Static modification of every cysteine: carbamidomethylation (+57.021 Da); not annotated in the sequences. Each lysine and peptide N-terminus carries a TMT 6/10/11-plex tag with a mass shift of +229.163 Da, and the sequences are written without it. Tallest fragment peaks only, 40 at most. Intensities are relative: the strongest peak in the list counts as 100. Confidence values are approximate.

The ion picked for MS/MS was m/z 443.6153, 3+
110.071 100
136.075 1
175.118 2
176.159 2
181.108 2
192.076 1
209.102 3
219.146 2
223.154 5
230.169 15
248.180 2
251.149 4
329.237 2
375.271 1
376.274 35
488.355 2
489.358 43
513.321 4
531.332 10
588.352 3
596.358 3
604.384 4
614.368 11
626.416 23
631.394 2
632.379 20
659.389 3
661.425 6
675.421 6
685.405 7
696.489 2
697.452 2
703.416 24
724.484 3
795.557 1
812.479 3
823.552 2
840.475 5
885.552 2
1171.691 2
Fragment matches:
mz,ion
376.274,y1
489.358,y2
626.416,y3
697.452,y4
531.332,b3
632.379,b4
703.416,b5
840.475,b6
513.321,b3-H2O
614.368,b4-H2O
685.405,b5-H2O
604.384,a4
675.421,a5
812.479,a6
181.108,int. AH-CO
209.102,int. AH
223.154,int. HL-CO
251.149,int. HL
110.071,immonium H
230.169,whole tag
Peptide: TLSTAHLK
Conf.: 0.99
Theoretical neutral mass: 1327.8229 Da; Cleavages seen: 5 of 7; Organism: Nematostella vectensis; Residues the ladder does not order: T1-S3

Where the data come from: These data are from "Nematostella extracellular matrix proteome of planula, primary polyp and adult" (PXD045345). Sample origin: Nematostella vectensis. Sample details: material: decellularized mesoglea (extracellular matrix). Digest: trypsin. The instrument was Q Exactive.